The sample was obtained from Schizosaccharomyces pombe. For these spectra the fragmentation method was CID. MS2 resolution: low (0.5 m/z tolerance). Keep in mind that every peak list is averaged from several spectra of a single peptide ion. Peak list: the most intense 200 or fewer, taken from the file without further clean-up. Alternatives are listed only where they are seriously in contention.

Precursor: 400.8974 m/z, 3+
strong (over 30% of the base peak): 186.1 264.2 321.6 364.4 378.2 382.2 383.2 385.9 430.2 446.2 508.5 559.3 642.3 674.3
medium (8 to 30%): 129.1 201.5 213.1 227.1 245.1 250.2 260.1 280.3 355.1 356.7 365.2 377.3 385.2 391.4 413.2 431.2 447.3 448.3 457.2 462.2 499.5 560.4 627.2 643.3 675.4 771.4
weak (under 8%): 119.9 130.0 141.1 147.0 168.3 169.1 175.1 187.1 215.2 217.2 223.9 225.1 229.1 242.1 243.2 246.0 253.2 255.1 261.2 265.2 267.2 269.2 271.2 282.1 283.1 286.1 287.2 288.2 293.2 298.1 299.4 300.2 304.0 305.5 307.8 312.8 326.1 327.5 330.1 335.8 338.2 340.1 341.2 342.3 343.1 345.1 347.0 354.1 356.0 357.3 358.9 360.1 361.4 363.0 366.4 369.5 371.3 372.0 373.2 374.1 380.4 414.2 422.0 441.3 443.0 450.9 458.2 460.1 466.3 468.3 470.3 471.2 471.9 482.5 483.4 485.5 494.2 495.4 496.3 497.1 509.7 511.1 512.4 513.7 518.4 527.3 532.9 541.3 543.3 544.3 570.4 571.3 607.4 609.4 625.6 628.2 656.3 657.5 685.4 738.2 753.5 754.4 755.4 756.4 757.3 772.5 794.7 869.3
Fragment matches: y2 +LK (260.1) | y3 +W (446.2) | y4 +I (559.3) | y4²⁺ (280.3) | y5 +D (674.3) | y6 +P (771.4) | y6²⁺ (385.9) | y8²⁺ +PF (508.5) | y9³⁺ +K (382.2) | b2 +GK (186.1) | b3 +P (283.1) | b4 +F (430.2) | b5 +P (527.3) | b5²⁺ (264.2) | b6 +D (642.3) | b6²⁺ (321.6) | b7 +I (755.4) | b7²⁺ (378.2) | y1-H2O (129.1) | y6-H2O²⁺ (377.3) | b4-NH3 (413.2) | b8-H2O²⁺ (462.2) | b4-NH3 M+1 (414.2) | b4 M+1 (431.2) | y3 M+1 (447.3) | y4 M+1 (560.4) | b6 M+1 (643.3) | y5 M+1 (675.4) | y6 M+1 (772.5)
Suggested sequence: GKPFPDIWLK
Conf.: firm, 99%
Elemental formula: C60H89N13O13 | Backbone bonds with an ion: 8 of 9 | Protein match: Uncharacterized protein C4C5.01 (SPAC4C5.01, O14165) | Protein's organism: Schizosaccharomyces pombe | Order taken from the database: L9-K10